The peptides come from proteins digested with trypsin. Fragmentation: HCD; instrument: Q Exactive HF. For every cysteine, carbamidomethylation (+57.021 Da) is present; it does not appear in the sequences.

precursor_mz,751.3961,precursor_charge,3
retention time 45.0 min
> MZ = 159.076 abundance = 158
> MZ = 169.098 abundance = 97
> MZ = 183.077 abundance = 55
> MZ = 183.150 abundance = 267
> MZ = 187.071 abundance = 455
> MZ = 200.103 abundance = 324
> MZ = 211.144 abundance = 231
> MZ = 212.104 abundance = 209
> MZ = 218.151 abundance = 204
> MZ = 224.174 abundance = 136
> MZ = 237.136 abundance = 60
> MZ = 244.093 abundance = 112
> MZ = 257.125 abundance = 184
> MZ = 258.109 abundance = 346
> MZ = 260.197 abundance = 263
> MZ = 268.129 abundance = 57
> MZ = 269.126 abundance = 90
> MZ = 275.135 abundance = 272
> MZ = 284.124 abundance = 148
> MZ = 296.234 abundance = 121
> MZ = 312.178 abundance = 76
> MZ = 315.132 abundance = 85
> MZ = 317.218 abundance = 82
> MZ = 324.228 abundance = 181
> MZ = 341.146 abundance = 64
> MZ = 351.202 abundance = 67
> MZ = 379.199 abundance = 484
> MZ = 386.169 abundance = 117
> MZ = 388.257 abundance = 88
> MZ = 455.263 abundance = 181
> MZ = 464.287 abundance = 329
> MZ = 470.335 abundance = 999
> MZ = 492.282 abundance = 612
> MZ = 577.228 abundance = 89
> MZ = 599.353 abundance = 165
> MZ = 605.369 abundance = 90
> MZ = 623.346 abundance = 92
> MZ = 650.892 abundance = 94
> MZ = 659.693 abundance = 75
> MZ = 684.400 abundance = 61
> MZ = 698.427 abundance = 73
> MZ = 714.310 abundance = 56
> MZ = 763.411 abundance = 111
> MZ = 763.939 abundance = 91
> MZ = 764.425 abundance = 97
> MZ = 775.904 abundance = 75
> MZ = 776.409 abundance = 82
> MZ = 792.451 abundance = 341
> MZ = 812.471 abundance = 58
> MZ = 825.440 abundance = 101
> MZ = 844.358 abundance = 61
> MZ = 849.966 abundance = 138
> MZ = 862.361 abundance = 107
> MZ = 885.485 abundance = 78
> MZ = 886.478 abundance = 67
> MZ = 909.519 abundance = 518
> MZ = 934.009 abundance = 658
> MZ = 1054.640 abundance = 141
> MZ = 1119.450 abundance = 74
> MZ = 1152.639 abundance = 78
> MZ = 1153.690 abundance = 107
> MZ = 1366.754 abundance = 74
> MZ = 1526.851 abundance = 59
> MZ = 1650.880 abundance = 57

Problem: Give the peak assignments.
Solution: 934.009: y19 2+; 187.071: b2; 258.109: b3; 792.451: y16 2+; 218.151: y2; 159.076: a2; 284.124: PAD internal; 1054.640: y11; 849.966: y17 2+; 386.169: b4; 244.093: ADG internal; 650.892: y13 2+; 763.939: y15 2+; 388.257: y4; 315.132: DAQ internal; 317.218: y3; 885.485: y18 2+; 341.146: PADG internal; 684.400: y8

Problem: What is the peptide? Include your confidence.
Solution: {"ADAQPADGPEFVTLRGPAAAVAK": "99%"}

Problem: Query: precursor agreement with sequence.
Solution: m/z calculated: 751.3938. Resulting error: +3.0 ppm.

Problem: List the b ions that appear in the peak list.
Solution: b2, b3 and b4.

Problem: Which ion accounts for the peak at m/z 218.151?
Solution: Assignment for m/z 218.151: y2, i.e. the last 2 residues (AK), charge 1+.